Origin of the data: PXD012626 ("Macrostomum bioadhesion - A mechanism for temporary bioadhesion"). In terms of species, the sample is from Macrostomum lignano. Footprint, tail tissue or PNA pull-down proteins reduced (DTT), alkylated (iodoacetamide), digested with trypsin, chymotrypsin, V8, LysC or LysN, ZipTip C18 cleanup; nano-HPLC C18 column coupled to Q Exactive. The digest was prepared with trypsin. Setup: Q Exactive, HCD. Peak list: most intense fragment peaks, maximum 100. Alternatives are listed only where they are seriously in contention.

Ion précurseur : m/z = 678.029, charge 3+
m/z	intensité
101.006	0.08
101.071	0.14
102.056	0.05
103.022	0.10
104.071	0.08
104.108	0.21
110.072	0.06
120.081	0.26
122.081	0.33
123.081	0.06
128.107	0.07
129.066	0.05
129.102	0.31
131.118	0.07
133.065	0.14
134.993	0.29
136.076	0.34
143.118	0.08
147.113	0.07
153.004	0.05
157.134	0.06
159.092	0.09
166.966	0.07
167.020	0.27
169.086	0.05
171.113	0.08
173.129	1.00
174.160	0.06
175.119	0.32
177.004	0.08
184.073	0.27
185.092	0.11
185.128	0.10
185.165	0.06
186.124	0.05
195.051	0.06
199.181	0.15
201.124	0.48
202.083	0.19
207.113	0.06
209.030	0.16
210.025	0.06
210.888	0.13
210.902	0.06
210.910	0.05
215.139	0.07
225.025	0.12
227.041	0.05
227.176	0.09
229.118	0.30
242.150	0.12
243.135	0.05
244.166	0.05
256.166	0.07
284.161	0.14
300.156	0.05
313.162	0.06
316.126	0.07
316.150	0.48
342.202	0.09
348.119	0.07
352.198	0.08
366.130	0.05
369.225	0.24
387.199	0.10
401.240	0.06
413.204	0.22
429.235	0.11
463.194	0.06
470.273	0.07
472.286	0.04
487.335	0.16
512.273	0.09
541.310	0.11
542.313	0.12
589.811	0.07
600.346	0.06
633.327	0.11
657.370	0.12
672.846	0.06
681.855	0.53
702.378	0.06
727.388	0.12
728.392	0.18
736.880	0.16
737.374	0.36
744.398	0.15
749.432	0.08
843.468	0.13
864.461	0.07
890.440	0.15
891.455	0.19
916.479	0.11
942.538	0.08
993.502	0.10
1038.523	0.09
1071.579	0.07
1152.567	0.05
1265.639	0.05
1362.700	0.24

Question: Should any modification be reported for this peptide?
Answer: No reportable modification.

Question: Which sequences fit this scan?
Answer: SIDLLQPSGKEDFDKLAR (secure, 99%)

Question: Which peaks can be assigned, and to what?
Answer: y_1 +R = 175.119, y_4 +KLA = 487.335, y_6 +FD = 749.432, y_7 +D = 864.461, y_8 +E = 993.502, y_10^2 +GK = 589.811, y_11 +S = 1265.639, y_11^2 = 633.327, y_12 +P = 1362.700, y_12^2 = 681.855, y_16^2 = 916.479, b_2 +SI = 201.124, b_3 +D = 316.150, b_4 +L = 429.235, b_5 +L = 542.313, y_12-18^2 = 672.846, y_13-18^2 = 736.880, y_13-17^2 = 737.374, a_2 = 173.129, a_4 = 401.240, internal-IDL = 342.202, immonium Q = 101.071, immonium E = 102.056, immonium F = 120.081

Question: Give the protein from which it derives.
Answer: Uncharacterized protein (BOX15_Mlig010225g2, A0A267F3Z1), residues 151 to 168 (shared; other genes: 2).

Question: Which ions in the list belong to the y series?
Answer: y1, y4, y6, y7, y8, y10, y11, y12 and y16.

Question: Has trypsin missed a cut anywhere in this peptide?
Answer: The chain stayed uncut after K10 and K15, which makes 2.

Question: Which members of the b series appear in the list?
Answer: b2, b3, b4 and b5.